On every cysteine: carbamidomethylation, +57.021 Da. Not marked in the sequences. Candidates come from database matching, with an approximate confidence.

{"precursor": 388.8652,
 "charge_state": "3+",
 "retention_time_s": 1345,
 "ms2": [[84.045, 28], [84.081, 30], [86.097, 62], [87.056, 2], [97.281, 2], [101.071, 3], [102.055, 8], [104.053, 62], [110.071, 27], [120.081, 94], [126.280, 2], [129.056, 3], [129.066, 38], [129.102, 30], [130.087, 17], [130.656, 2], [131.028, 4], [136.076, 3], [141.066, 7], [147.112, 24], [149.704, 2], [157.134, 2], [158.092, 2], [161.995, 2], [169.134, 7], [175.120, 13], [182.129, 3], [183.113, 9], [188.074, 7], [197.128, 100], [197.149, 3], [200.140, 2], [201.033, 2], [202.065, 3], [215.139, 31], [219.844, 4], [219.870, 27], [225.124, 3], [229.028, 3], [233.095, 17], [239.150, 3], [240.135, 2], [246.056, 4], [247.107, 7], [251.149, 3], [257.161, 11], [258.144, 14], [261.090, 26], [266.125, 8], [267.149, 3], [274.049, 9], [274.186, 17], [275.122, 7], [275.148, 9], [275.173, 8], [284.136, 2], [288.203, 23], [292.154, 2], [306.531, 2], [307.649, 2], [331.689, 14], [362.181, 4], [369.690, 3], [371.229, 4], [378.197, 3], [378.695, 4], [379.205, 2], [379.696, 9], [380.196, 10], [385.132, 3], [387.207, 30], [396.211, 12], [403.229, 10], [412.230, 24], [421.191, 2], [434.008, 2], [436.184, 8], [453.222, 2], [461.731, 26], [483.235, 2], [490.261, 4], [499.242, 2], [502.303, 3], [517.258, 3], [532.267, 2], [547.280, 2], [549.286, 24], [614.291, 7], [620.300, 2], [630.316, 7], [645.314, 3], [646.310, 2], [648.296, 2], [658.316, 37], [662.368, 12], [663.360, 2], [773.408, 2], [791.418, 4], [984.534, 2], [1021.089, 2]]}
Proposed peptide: EIMELHHQK
Confidence: 99%
Chemical formula: C50H81N15O15S
Cleavages seen: 7 of 8
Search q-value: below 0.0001
Residues whose order the peaks leave open: E1-I2
Annotation: 86.097 [immonium L/I]; 104.053 [immonium M]; 215.139 [a2]; 129.102 [y1-H2O]; 387.207 [y6-H2O++]; 84.081 [immonium K-NH3]; 84.045 [immonium E-H2O]; 110.071 [immonium H]; 461.731 [y7++]; 412.230 [y3]; 549.286 [y4]; 147.112 [y1]; 130.087 [y1-NH3]; 258.144 [y2-NH3]; 331.689 [y5++]; 662.368 [y5]; 396.211 [y6++]; 257.161 [y2-H2O]; 275.148 [y4++]; 102.055 [a1]; 275.173 [y2]; 791.418 [y6]; 225.124 [b2-H2O]; 101.071 [immonium Q]; 453.222 [y7-NH3++]; 773.408 [y6-H2O]; 532.267 [y4-NH3]

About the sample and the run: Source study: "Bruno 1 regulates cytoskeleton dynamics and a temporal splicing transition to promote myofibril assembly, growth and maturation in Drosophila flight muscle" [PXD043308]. The sample was sourced from Drosophila melanogaster. The protease used was trypsin. Fragmentation: HCD; instrument: Q Exactive HF.